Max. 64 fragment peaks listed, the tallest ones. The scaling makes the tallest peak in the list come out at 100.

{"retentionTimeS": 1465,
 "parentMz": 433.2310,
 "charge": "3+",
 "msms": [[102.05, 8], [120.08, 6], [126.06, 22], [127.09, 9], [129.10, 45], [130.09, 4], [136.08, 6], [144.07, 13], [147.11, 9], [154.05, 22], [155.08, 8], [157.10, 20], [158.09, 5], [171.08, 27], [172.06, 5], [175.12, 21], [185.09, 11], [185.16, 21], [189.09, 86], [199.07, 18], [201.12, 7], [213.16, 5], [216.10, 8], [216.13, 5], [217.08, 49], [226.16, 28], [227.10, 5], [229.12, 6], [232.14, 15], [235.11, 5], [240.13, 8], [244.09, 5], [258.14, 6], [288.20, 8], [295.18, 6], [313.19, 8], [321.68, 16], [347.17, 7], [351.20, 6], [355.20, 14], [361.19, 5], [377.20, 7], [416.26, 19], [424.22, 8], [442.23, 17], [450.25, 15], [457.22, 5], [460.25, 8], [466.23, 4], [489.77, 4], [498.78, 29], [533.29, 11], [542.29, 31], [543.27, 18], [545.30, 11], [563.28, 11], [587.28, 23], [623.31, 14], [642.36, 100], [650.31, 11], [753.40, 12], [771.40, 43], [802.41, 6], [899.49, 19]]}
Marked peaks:
175.12 y1 +R
232.14 y2 +G
361.19 y3 +E
587.28 y5 +PE
802.41 y7 +SK
466.23 y8^2 +E
543.27 y10^2 +GP
213.16 b2 +LV
158.09 y1-17
457.22 y8-18^2
460.25 b9-18^2
185.16 a2
102.05 imm. E
ID: LVGPESKPEEGR (confidence 0.90)
Modified residues: none | Error: +2.9 ppm | Share of listed intensity explained: 14% | Backbone bonds with an ion: 7 of 11 | Observed mass: 1296.671 Da
Likely interfering peptide: SESPKEPEQLR (3+, m/z 433.89): b2 217.08, y2 288.20, y3 416.26, y4 545.30, y5 642.36, y6 771.40, y7 899.49

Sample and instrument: The study's record names Homo sapiens and Mus musculus. Sample conditions: material: pancreatic islets. Cleaved with trypsin. Mass spectrometer Q Exactive, fragmentation HCD.